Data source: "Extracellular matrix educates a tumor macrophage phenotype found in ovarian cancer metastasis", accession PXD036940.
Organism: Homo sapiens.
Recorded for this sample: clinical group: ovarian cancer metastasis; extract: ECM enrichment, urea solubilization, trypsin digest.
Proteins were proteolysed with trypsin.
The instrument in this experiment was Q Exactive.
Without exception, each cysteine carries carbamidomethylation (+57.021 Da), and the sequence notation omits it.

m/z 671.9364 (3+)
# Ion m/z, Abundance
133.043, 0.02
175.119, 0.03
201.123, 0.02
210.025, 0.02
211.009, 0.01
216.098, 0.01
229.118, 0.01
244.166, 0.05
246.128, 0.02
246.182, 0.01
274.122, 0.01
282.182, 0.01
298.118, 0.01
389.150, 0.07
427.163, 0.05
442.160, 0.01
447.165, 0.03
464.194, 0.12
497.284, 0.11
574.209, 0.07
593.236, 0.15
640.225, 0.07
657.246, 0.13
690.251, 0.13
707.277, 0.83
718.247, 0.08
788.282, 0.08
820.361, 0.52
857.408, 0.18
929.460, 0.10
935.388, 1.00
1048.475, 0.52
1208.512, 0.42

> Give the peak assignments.
175.119 = y1, 464.194 = y3, 593.236 = y4, 707.277 = y5, 820.361 = y6, 935.388 = y7, 1048.475 = y8, 1208.512 = y9, 216.098 = b2, 574.209 = b5, 447.165 = y3-NH3, 690.251 = y5-NH3, 657.246 = b6-H2O, 788.282 = b7-H2O, 201.123 = internal-LD-CO, 229.118 = internal-LD, 246.128 = internal-CL-CO, 274.122 = internal-CL, 389.150 = internal-CLD, 133.043 = immonium C(cam)

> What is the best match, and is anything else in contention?
TNDDQTMCLDINECER (prob. 0.99)

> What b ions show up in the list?
b2 and b5.

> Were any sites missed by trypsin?
Missed cleavages: none.